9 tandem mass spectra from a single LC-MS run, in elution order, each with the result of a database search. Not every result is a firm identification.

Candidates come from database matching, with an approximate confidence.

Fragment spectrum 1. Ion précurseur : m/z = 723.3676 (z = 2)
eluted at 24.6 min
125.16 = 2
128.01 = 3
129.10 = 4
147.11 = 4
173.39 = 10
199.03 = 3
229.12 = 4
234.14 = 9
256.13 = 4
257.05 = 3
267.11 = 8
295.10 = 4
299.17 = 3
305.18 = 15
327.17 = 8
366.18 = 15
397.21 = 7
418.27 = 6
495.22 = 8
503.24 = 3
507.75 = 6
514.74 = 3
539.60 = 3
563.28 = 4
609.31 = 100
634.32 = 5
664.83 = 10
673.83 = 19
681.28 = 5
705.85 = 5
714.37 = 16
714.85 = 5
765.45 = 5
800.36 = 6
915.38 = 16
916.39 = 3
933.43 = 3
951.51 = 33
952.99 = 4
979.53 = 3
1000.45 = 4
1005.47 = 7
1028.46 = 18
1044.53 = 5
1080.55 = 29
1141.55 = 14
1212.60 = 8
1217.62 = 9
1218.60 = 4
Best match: VEHEGEYALIASK - near certain, 99%
Calculated monoisotopic mass: 1444.7198 Da
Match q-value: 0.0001
Order taken from the database: G5-E6, Y7-A8
Ion assignments:
mz,ion
129.10,y1-H2O
147.11,y1
229.12,b2
234.14,y2
267.11,internal-EH
305.18,y3
366.18,b3
418.27,y4
495.22,b4
514.74,b9++
609.31,y11++
664.83,y12-H2O++
673.83,y12++
681.28,b6
714.37,precursor-H2O++
714.85,precursor-NH3++
765.45,y7
915.38,b8
951.51,y9
1028.46,b9
1080.55,y10
1141.55,b10
1212.60,b11
1217.62,y11

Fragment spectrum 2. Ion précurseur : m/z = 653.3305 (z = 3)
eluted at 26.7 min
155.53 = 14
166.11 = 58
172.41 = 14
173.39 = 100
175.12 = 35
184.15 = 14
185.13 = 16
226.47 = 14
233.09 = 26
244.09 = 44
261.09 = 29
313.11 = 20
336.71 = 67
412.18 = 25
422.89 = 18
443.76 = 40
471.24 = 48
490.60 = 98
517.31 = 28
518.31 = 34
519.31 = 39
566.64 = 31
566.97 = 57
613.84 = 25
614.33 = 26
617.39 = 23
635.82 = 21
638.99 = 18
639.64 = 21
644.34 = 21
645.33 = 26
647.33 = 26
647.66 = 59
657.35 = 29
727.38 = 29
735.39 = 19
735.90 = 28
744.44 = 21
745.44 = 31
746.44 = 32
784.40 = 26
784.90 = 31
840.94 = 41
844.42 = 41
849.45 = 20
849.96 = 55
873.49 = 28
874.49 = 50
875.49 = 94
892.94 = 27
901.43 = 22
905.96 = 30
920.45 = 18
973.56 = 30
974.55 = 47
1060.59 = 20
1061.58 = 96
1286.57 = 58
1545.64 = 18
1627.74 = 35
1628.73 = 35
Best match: MEIDSRPNEVDIVERR - very likely, 90%
Calculated monoisotopic mass: 1956.9687 Da
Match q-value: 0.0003
Order taken from the database: M1-E2, I3-D4, S5-R6, P7-E9, V10-D11, I12-E14
Ion assignments:
mz,ion
166.11,y2++
175.12,y1
233.09,a2
261.09,b2
336.71,y5++
443.76,y7++
566.64,y14+++
566.97,y14+++ iso1
613.84,y10++
647.33,precursor-H2O+++
647.66,precursor-NH3+++
735.39,y12++
784.40,y13-NH3++
784.90,y13-NH3++ iso1
840.94,y14-NH3++
849.45,y14++
1286.57,b11
1627.74,b14

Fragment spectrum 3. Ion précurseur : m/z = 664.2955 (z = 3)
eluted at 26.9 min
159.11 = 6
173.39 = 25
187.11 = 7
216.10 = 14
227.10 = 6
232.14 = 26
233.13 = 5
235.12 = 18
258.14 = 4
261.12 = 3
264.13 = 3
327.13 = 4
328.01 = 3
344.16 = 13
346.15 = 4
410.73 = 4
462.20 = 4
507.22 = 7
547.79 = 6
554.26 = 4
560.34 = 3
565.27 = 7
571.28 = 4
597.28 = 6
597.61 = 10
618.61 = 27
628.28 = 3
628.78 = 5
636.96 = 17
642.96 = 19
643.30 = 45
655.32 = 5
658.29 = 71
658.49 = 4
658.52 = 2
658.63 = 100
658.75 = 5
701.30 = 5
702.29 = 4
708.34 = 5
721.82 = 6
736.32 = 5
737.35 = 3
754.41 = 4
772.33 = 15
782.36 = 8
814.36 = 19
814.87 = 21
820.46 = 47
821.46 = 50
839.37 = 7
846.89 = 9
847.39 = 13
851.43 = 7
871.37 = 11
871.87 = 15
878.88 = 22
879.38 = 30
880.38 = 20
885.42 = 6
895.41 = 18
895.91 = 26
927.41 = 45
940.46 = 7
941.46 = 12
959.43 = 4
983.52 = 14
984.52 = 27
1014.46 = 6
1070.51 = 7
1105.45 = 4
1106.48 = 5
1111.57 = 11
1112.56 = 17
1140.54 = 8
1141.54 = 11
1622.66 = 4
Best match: HPEWEAYRADM[Oxidation]ELDGR - very likely, 90%
Calculated monoisotopic mass: 1989.8639 Da
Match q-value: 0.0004
Order taken from the database: W4-D10, M11-D14, G15-R16
Ion assignments:
mz,ion
232.14,y2
235.12,b2
346.15,b3-H2O
571.28,y5-H2O
618.61,y15+++
628.28,b10++
628.78,b10++ iso1
642.96,precursor-CH4SO+++
658.29,precursor-H2O+++
658.63,precursor-NH3+++
736.32,y6
782.36,y13-CH4SO++
814.36,y13++
814.87,y13++ iso1
846.89,y14-CH4SO++
847.39,y14-CH4SO++ iso1
871.37,b14-H2O++
871.87,b14-H2O++ iso1
878.88,y14++
879.38,y14++ iso1
880.38,b14++
895.41,y15-CH4SO++
895.91,y15-CH4SO++ iso1
927.41,y15++

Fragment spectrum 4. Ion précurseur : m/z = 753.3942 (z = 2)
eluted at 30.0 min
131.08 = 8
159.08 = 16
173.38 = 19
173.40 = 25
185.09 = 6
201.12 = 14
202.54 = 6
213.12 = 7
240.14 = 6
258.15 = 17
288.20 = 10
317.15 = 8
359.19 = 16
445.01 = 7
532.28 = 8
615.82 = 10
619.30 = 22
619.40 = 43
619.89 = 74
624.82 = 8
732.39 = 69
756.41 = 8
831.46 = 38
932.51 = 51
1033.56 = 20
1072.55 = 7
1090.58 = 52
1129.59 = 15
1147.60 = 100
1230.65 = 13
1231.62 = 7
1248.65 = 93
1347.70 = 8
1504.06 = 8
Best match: SAVTGGTTVLSDEIR - near certain, 99%
Calculated monoisotopic mass: 1504.7733 Da
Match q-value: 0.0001
Order taken from the database: S1-A2, D12-E13, I14-R15
Ion assignments:
mz,ion
131.08,a2
159.08,b2
201.12,internal-VT
240.14,b3-H2O
258.15,b3
288.20,y2
359.19,b4
532.28,y4
615.82,y12-H2O++
619.30,y5
624.82,y12++
732.39,y6
831.46,y7
932.51,y8
1033.56,y9
1072.55,y10-H2O
1090.58,y10
1129.59,y11-H2O
1147.60,y11
1230.65,y12-H2O
1231.62,y12-NH3
1248.65,y12
1347.70,y13

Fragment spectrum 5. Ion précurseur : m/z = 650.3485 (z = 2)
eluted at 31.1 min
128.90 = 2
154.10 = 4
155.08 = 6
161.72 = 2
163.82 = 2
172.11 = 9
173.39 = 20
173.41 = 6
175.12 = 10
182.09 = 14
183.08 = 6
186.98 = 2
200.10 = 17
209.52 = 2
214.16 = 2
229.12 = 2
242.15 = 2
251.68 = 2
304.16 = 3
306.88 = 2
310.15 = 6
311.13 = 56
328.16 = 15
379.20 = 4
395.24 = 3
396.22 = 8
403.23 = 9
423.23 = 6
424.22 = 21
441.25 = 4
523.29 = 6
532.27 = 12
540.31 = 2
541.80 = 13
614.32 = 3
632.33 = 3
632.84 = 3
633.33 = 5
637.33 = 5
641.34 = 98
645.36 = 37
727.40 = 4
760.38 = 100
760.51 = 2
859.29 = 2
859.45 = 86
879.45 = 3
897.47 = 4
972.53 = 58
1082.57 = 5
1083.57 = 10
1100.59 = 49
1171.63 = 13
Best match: QAQLVDLEVER - near certain, 99%
Calculated monoisotopic mass: 1298.6830 Da
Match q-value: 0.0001
Order taken from the database: none
Ion assignments:
mz,ion
172.11,a2
175.12,y1
182.09,b2-H2O
183.08,b2-NH3
200.10,b2
229.12,internal-DL
304.16,y2
310.15,b3-H2O
311.13,b3-NH3
328.16,b3
403.23,y3
423.23,b4-H2O
424.22,b4-NH3
441.25,b4
523.29,b5-NH3
532.27,y4
540.31,b5
541.80,y9-H2O++
637.33,b6-H2O
641.34,precursor-H2O++
645.36,y5
760.38,y6
859.45,y7
879.45,b8-H2O
897.47,b8
972.53,y8
1082.57,y9-H2O
1083.57,y9-NH3
1100.59,y9
1171.63,y10

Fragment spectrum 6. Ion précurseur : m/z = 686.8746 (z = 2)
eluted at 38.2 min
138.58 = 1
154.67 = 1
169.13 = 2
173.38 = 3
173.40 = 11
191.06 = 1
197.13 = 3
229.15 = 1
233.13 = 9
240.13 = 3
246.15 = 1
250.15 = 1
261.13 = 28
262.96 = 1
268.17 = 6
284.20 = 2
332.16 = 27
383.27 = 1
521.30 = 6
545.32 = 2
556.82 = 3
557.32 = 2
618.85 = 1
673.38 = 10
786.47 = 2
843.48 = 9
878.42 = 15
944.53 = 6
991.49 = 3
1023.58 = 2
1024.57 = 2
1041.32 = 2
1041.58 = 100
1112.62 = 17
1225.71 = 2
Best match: M[Oxidation]LAPTGIGALWAR - near certain, 99%
Calculated monoisotopic mass: 1371.7333 Da
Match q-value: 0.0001
Order taken from the database: G8-A9, L10-W11, A12-R13
Ion assignments:
mz,ion
197.13,b2-CH4SO
233.13,a2
246.15,y2
261.13,b2
268.17,b3-CH4SO
332.16,b3
521.30,y10++
545.32,y4
556.82,y11++
673.38,y6
786.47,y7
843.48,y8
944.53,y9
1023.58,y10-H2O
1041.58,y10
1112.62,y11
1225.71,y12

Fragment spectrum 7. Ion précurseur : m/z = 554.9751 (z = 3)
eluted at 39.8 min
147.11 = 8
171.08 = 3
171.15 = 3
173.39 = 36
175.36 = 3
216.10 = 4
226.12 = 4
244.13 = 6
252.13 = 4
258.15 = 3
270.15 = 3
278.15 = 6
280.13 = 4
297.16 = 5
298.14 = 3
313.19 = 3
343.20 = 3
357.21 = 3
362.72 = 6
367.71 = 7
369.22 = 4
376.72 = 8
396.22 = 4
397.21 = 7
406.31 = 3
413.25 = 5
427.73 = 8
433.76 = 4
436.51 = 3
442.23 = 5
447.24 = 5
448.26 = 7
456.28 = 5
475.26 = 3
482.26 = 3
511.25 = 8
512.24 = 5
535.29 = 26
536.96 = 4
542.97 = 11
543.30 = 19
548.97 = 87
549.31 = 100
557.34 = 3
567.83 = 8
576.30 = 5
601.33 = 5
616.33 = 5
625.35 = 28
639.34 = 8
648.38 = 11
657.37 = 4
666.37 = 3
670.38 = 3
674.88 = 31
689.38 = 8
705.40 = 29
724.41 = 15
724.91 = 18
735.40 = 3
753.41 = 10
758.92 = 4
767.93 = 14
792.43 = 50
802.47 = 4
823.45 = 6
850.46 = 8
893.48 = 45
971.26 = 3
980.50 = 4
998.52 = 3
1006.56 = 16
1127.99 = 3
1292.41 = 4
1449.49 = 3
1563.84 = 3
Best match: QSVVDKLTSGLSGLMK - near certain, 99%
Calculated monoisotopic mass: 1661.9022 Da
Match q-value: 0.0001
Order taken from the database: G13-L14
Ion assignments:
mz,ion
147.11,y1
216.10,b2
244.13,internal-DK
258.15,internal-SGL
278.15,y2
297.16,b3-H2O
298.14,b3-NH3
343.20,internal-VDK
357.21,internal-DKL
376.72,b7-H2O++
396.22,b4-H2O
397.21,b4-NH3
427.73,b8-NH3++
447.24,y9++
448.26,y4
456.28,internal-VDKL
511.25,b5-H2O
535.29,y5
548.97,precursor-H2O+++
549.31,precursor-H2O+++ iso1
567.83,y11++
616.33,y12-H2O++
625.35,y12++
639.34,b6-H2O
648.38,y6
666.37,y13-NH3++
674.88,y13++
705.40,y7
724.41,y14++
724.91,y14++ iso1
753.41,b7-NH3
767.93,y15++
792.43,y8
893.48,y9
998.52,b10-NH3
1006.56,y10

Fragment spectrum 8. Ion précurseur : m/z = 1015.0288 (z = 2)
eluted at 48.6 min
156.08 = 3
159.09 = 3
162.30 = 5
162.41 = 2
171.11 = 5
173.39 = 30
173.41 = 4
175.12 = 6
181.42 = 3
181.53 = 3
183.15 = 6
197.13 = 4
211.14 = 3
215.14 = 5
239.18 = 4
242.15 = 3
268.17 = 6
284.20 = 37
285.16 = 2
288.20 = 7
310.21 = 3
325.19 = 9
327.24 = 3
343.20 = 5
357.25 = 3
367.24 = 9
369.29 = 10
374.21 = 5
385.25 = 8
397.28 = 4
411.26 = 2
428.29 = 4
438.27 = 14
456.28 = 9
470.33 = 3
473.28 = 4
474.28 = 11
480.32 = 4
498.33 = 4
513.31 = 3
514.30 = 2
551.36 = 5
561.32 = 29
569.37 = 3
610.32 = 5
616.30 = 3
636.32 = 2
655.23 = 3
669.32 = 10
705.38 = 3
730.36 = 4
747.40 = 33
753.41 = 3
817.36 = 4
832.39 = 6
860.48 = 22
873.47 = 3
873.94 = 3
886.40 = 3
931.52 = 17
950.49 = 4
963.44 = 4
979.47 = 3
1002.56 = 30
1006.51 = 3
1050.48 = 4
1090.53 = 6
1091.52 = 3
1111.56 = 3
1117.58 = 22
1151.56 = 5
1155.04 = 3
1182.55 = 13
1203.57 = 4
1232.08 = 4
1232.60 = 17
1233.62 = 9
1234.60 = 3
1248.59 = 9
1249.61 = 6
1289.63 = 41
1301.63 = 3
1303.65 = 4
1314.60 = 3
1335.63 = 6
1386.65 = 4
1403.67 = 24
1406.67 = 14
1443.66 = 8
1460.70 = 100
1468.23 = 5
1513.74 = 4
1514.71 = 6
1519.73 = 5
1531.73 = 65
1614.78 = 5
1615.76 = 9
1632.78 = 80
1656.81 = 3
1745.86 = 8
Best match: LGIITAGNGDDAALWSWLR - near certain, 99%
Calculated monoisotopic mass: 2028.0429 Da
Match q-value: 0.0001
Order taken from the database: L1-G2
Ion assignments:
mz,ion
159.09,Imm-W
171.11,b2
175.12,y1
197.13,internal-IT-H2O
215.14,internal-IT
284.20,b3
288.20,y2
343.20,internal-ITAG
369.29,a4
385.25,internal-GIIT
397.28,b4
470.33,a5
474.28,y3
480.32,b5-H2O
498.33,b5
551.36,b6-H2O
561.32,y4
569.37,b6
730.36,y5-NH3
747.40,y5
860.48,y6
931.52,y7
1002.56,y8
1006.51,precursor-NH3++
1117.58,y9
1151.56,b13-H2O
1232.60,y10
1289.63,y11
1386.65,y12-NH3
1403.67,y12
1443.66,y13-NH3
1460.70,y13
1514.71,y14-NH3
1531.73,y14
1614.78,y15-H2O
1615.76,y15-NH3
1632.78,y15
1745.86,y16

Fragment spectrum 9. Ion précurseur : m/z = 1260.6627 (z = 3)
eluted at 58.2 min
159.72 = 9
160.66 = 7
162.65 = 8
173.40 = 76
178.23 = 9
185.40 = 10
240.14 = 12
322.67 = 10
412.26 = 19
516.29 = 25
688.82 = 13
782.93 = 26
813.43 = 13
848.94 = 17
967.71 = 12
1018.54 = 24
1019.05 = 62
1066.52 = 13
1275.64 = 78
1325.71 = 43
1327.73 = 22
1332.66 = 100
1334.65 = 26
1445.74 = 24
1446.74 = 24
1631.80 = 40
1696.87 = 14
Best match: AVAGLPLGPTEFTAPAAMINLIGELGPIEEYQPFPR - toss-up, 60%
Ion assignments:
mz,ion
240.14,internal-APA
412.26,b5
516.29,y4
1275.64,y10
1325.71,b14
1332.66,y11
1445.74,y12
1446.74,y12 iso1
1631.80,y14

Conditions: Sample from Ferrimicrobium acidiphilum DSM 19497. Recorded for this sample: run type: fraction series; strain: DSM 19497; material: cells; fraction: basic reverse phase fraction 05. Proteins were cut into peptides with trypsin. These are HCD spectra acquired on Orbitrap Fusion.